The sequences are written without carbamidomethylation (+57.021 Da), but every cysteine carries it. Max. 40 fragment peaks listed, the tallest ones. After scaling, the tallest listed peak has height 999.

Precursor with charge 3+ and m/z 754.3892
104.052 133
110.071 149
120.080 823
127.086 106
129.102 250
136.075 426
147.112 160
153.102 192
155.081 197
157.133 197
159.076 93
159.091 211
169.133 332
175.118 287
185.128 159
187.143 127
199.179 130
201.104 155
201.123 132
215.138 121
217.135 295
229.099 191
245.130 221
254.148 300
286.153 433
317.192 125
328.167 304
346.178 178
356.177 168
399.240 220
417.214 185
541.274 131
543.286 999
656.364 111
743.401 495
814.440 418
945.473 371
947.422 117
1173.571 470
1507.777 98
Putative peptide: IMTIAPGVFGTPMMASLPEAAR (prob. 0.90)
Mods: none
Calculated mass: 2260.1418 Da
Explained intensity: 70%
Bonds covered: 10 of 21
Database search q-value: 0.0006
Neutral mass: 2260.146 Da
Fragment assignments: 104.05 imm. M, 120.08 imm. F, 127.09 int PG-28, 155.08 int PG, 157.13 int IA-28, 159.08 int GT, 175.12 y1, 185.13 int IA, 187.14 int TI-28, 201.10 int PM-28, 201.12 int SL, 215.14 int TI, 217.14 a2, 229.10 int PM, 245.13 b2, 254.15 int PGV, 317.19 y3, 328.17 b3-18, 346.18 b3, 417.21 int MTIA, 543.29 y5, 656.36 y6, 743.40 y7, 814.44 y8, 945.47 y9, 1173.57 y11

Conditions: Protease: trypsin. The measurements were made on Q Exactive. Fragment m/z values are singly charged equivalents where a charge could be assigned, and as recorded otherwise.